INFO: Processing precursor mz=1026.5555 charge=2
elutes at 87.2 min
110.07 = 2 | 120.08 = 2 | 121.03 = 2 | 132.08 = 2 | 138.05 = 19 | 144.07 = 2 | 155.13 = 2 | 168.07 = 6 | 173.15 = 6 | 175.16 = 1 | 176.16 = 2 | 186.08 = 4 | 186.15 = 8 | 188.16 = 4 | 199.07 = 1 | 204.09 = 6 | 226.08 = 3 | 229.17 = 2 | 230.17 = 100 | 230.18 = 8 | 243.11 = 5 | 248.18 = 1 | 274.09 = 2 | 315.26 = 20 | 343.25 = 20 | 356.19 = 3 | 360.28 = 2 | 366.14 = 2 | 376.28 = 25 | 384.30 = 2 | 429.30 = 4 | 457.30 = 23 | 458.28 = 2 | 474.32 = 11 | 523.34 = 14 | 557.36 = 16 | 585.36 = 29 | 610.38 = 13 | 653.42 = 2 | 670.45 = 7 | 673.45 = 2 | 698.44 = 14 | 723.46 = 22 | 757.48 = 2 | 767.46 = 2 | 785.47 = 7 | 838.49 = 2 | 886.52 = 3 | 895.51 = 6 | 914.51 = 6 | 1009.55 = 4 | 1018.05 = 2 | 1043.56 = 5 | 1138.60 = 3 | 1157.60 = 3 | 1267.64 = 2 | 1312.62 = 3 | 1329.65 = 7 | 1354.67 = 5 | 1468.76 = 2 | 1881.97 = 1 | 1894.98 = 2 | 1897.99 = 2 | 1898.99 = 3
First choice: (tmt)-INQLSEENGDLSFK(tmt)
Probability: 99%
Modifications: a TMT 6/10/11-plex tag on the N-terminus and a TMT 6/10/11-plex tag on K14
Calculated monoisotopic mass: 2051.0941 Da
Cleavages seen: 13 of 13
Source protein: Nuclear mitotic apparatus protein 1 (NUMA1, Q14980)
Residues whose order the peaks leave open: none
Peak assignments: 230.17 = cleaved tag, 585.36 = b3, 376.28 = y1, 457.30 = b2, 723.46 = y4, 343.25 = b1, 315.26 = a1, 557.36 = a3, 698.44 = b4, 523.34 = y2, 610.38 = y3, 670.45 = a4, 785.47 = b5, 1329.65 = b10, 914.51 = b6, 895.51 = y6, 243.11 = int NQ, 1043.56 = b7, 1354.67 = y10, 1009.55 = y7, 429.30 = a2, 1312.62 = b10-NH3, 1157.60 = b8, 886.52 = a6, 1138.60 = y8, 356.19 = int NQL, 757.48 = a5, 120.08 = imm F, 767.46 = b5-H2O, 1018.05 = precursor-NH3++, 838.49 = y5, 1267.64 = y9

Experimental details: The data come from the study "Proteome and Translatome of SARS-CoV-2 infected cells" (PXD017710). The origin of the sample is Homo sapiens. Recorded for this sample: run type: fraction series; material: cells; fraction: 4. Protease: trypsin. Fragmentation by HCD; spectra measured on Q Exactive HF.